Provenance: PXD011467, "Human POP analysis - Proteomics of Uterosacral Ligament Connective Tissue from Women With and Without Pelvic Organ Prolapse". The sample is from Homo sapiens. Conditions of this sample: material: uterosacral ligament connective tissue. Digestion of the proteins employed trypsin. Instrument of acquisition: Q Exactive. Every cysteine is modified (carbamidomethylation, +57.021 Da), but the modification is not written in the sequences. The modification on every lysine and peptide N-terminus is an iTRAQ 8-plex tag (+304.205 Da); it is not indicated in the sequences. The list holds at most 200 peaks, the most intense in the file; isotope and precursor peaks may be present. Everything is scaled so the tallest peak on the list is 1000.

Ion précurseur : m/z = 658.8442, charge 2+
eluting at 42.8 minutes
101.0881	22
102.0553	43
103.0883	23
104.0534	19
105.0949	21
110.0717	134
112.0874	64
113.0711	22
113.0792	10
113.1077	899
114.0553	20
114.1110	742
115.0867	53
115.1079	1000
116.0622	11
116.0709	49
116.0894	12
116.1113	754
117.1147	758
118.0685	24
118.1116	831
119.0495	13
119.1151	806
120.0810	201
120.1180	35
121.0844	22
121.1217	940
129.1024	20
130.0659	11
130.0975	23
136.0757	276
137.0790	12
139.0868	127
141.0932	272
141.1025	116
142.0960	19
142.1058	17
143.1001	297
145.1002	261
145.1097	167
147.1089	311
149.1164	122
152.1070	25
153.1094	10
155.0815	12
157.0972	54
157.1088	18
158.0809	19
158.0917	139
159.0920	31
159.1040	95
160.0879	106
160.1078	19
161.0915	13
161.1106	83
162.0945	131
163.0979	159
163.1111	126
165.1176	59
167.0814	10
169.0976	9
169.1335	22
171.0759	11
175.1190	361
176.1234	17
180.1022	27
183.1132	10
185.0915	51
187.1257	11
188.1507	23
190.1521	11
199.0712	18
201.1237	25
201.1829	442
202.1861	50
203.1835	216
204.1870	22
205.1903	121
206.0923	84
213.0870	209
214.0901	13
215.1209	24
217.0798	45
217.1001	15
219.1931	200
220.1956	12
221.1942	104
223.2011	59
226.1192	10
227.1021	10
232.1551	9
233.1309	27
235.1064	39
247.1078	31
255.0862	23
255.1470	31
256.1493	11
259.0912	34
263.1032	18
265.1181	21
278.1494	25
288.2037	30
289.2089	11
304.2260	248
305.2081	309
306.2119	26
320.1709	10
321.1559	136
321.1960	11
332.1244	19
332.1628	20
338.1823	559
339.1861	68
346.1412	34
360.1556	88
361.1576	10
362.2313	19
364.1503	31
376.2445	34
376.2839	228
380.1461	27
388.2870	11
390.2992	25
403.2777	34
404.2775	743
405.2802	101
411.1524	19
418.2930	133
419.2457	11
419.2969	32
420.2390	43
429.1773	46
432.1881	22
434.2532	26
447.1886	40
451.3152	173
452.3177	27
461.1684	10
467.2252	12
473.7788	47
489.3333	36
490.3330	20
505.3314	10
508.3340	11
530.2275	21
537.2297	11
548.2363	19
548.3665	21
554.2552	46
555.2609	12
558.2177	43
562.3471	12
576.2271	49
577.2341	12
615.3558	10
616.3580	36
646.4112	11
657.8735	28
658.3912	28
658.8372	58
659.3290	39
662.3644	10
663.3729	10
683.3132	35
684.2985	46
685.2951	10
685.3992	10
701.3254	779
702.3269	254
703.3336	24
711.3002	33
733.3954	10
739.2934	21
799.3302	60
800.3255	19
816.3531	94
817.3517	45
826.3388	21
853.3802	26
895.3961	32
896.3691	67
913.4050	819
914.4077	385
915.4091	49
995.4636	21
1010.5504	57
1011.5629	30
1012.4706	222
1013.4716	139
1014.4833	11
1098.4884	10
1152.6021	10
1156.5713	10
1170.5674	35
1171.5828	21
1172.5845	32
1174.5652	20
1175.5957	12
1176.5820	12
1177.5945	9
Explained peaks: 175.1190 y(1) +R; 338.1823 y(2) +Y; 467.2252 y(3) +E; 554.2552 y(4) +S; 701.3254 y(5) +F; 816.3531 y(6) +D; 913.4050 y(7) +P; 404.2775 b(1) +V; 616.3580 b(3) +PD; 157.1088 y(1)-H2O; 158.0917 y(1)-NH3; 320.1709 y(2)-H2O; 321.1559 y(2)-NH3; 537.2297 y(4)-NH3; 683.3132 y(5)-H2O; 684.2985 y(5)-NH3; 799.3302 y(6)-NH3; 895.3961 y(7)-H2O; 376.2839 a(1); 346.1412 FSE-H2O internal; 360.1556 PDF internal; 364.1503 FSE internal; 380.1461 SEY internal; 447.1886 PDFS internal; 576.2271 PDFSE internal; 739.2934 PDFSEY internal; 102.0553 E immonium; 112.0874 R-NH3 immonium; 136.0757 Y immonium; 113.1077 reporter ion; 114.1110 reporter ion; 115.1079 reporter ion; 116.1113 reporter ion; 117.1147 reporter ion; 118.1116 reporter ion; 119.1151 reporter ion; 120.1180 reporter ion; 121.1217 reporter ion; 137.0790 Y immonium isotope; 176.1234 y(1) isotope; 339.1861 y(2) isotope; 361.1576 PDF internal isotope; 405.2802 b(1) isotope; 555.2609 y(4) isotope; 577.2341 PDFSE internal isotope; 702.3269 y(5) isotope; 703.3336 y(5) 2nd isotope; 817.3517 y(6) isotope; 914.4077 y(7) isotope; 915.4091 y(7) 2nd isotope
Potential peptides:
- VPDFSEYR - very high
Modified residues: only the fixed ones; Chemical formula: C53[13C]7H89N14[15N]O18; Calculated monoisotopic mass: 1315.6715 Da; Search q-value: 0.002; Order not shown by the fragments: none